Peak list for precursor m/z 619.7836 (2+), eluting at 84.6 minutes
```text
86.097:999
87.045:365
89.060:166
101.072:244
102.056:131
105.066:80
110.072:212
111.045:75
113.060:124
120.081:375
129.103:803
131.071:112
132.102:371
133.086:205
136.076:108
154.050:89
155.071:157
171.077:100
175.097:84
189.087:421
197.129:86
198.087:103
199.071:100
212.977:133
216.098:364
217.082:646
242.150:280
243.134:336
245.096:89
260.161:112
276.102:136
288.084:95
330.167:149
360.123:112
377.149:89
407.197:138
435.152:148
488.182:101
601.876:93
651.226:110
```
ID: SEFDGDLQSQL [90%]
Monoisotopic mass: 1237.5463 Da
Error: +5.2 ppm
Matched intensity: 58%
Cleavages seen: 4 of 10
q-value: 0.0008
Taxon: Homo sapiens
What each peak is:
132.102  y1
260.161  y2
217.082  b2
651.226  b6
242.150  y2-H2O
243.134  y2-NH3
330.167  y3-NH3
199.071  b2-H2O
189.087  a2
198.087  int(QS-H2O)
216.098  int(QS)
288.084  int(DGD)
435.152  int(FDGD)
86.097  immonium L/I
101.072  immonium Q
102.056  immonium E
120.081  immonium F

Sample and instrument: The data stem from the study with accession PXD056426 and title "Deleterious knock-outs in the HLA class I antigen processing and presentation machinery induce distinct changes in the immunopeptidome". Taxonomy: Homo sapiens. There was no protease digestion in this experiment. The fragmentation method was HCD, and the measurements were made on Q Exactive HF.